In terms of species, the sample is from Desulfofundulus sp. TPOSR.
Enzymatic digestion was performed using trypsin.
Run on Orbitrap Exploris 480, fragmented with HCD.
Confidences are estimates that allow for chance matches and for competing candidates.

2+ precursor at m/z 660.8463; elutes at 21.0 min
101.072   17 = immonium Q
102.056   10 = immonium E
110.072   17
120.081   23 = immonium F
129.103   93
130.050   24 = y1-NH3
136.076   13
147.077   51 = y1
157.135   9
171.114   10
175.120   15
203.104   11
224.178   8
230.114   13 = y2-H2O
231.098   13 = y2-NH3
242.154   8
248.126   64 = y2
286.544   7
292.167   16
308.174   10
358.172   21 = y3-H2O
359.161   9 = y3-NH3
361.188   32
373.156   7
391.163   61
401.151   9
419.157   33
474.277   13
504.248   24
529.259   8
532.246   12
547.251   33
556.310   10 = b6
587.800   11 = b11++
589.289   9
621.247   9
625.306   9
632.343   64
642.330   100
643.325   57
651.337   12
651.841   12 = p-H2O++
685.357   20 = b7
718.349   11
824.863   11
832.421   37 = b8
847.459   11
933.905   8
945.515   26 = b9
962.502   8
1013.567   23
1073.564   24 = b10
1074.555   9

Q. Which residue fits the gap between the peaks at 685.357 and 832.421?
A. The separation is 147.064, consistent with phenylalanine (F) at residue mass 147.068.

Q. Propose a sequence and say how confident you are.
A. KVEAGAEFIQTQ
ID confidence: 99%

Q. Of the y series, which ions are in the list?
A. y1 and y2.

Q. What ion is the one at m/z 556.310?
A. Ion: b6. m/z: 556.310. Corresponds to the first 6 residues (KVEAGA), charge 1+.

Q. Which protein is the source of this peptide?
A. Methylenetetrahydrofolate reductase (GFC01_12515, A0A6N7ISN0, Desulfofundulus thermobenzoicus), residues 180 to 191 (shared; other genes: 1).